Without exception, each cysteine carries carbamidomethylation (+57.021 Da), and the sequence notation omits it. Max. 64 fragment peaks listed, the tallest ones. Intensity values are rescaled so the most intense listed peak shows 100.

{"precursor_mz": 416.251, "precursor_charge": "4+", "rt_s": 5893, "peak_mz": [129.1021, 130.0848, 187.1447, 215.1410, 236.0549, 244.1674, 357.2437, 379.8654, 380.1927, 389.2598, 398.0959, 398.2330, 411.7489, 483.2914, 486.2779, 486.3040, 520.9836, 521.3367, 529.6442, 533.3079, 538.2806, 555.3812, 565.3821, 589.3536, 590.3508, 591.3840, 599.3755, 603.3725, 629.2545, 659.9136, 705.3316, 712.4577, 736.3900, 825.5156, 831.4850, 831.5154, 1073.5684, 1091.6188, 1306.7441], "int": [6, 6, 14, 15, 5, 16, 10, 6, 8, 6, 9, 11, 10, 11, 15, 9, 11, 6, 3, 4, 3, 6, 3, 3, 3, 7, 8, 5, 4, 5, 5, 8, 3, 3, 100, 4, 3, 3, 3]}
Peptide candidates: {"TIEHIDKLLIEIPK": "99%"}
Calculated mass: 1660.9764 Da
Cleavages seen: 9 of 13
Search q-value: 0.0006
Source protein: Tetratricopeptide repeat protein 39B (D915_009343, A0A4E0RN65)
Position in protein: 103-116
Species: Fasciola hepatica
Ion assignments: 129.1021 -> y1-H2O; 130.0848 -> y1-NH3; 187.1447 -> a2; 215.1410 -> b2; 244.1674 -> y2; 357.2437 -> y3; 380.1927 -> internal IEH; 411.7489 -> parent-H2O 4+; 483.2914 -> y12 3+; 486.3040 -> y4; 520.9836 -> y13 3+; 591.3840 -> y10 2+; 599.3755 -> y5; 659.9136 -> y11 2+; 712.4577 -> y6

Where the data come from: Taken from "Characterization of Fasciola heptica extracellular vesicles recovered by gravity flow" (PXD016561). The analysed material came from Fasciola hepatica. The study characterises the protein cargo of extracellular vesicles released in vitro by adult Fasciola hepatica and isolated by a gravity flow dialysis method, comparing it with vesicles from differential centrifugation, and tests their immunomodulatory effects on murine dendritic cells. The deposited data are a shotgun proteomics identification of the gravity-flow vesicles. Experimental condition: material: extracellular vesicles from excretory-secretory products; time: adult stage, 5 h culture; extract: gravity flow dialysis isolation. The peptides result from digestion with trypsin.